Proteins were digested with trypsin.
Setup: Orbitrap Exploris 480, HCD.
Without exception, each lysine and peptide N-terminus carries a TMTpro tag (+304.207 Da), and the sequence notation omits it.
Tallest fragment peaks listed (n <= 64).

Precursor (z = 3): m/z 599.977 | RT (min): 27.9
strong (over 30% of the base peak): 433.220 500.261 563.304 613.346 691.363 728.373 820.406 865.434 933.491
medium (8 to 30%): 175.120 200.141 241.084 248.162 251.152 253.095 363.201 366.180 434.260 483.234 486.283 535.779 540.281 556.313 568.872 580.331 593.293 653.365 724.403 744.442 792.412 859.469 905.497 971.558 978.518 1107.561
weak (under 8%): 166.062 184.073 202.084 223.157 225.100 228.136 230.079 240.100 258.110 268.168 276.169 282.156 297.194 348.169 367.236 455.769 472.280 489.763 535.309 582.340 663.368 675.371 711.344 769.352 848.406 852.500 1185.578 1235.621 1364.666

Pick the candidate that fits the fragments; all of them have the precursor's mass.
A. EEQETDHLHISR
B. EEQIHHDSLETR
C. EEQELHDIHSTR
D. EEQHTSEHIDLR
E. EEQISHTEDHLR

C = EEQELHDIHSTR. Tally of matched b and y ions: 10 for A, 8 for B, 21 for C, 8 for D and 8 for E.

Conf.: high, 99%
Interpreted peaks: 728.373 is y6, 820.406 is b4, 613.346 is y5, 865.434 is y7, 500.261 is y4, 691.363 is b3, 563.304 is b2, 933.491 is b5, 433.220 is y7^2, 593.293 is b7^2, 175.120 is y1, 363.201 is y3, 434.260 is b1, 253.095 is int(HD), 978.518 is y8, 792.412 is a4, 366.180 is int(LHD), 251.152 is int(LH), 1107.561 is y9, 905.497 is a5, 535.779 is b6^2, 483.234 is y4-17, 276.169 is y2, 1364.666 is y11, 711.344 is y6-17, 663.368 is a3, 225.100 is int(HS), 1235.621 is y10, 848.406 is y7-17, 240.100 is int(EQ-18), 535.309 is a2, 258.110 is int(EQ), 223.157 is int(LH-28), 1185.578 is b7, 489.763 is y8^2